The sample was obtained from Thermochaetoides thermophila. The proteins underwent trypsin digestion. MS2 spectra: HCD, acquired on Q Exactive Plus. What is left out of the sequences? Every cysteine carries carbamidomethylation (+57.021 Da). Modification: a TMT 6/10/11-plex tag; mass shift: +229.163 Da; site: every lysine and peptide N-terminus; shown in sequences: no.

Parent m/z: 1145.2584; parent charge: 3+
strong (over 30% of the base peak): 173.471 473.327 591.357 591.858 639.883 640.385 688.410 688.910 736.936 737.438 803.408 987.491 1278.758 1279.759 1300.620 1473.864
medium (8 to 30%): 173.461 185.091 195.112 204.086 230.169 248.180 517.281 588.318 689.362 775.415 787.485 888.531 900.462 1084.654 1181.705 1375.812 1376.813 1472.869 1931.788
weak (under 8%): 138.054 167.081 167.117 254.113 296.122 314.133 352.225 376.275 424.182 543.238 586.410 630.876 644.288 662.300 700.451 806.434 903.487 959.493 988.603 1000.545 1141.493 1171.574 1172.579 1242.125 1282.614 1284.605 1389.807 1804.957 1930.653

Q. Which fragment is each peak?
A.
  167.081 int PS-H2O
  167.117 int PP-CO
  185.091 int PS
  195.112 int PP
  230.169 cleaved tag
  296.122 int PSE-H2O
  314.133 int PSE
  376.275 y1
  473.327 y2
  517.281 b3
  586.410 y3
  588.318 b4
  591.357 y9++
  591.858 y9++ 13C
  630.876 y10-H2O++
  639.883 y10++
  640.385 y10++ 13C
  688.410 y11++
  688.910 y11++ 13C
  689.362 b5
  700.451 y4
  736.936 y12++
  737.438 y12++ 13C
  775.415 a6
  787.485 y5
  803.408 b6
  888.531 y6
  900.462 b7
  959.493 a8
  987.491 b8
  1084.654 y8
  1171.574 b10
  1172.579 b10 13C
  1181.705 y9
  1278.758 y10
  1279.759 y10 13C
  1282.614 b11-H2O
  1300.620 b11
  1375.812 y11
  1376.813 y11 13C
  1472.869 y12
  1473.864 y12 13C

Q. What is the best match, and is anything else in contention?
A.
- ASEATNPSPSEPSSSTTTPPPPPVTSNLPK: very high, 99%

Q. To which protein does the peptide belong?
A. Large ribosomal subunit protein mL46 (CTHT_0026130, G0S6B2, Chaetomium thermophilum), residues 71 to 100.

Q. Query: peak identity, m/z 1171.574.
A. Ion b10 is the peak at m/z 1171.574: the first 10 residues (ASEATNPSPS), charge 1+.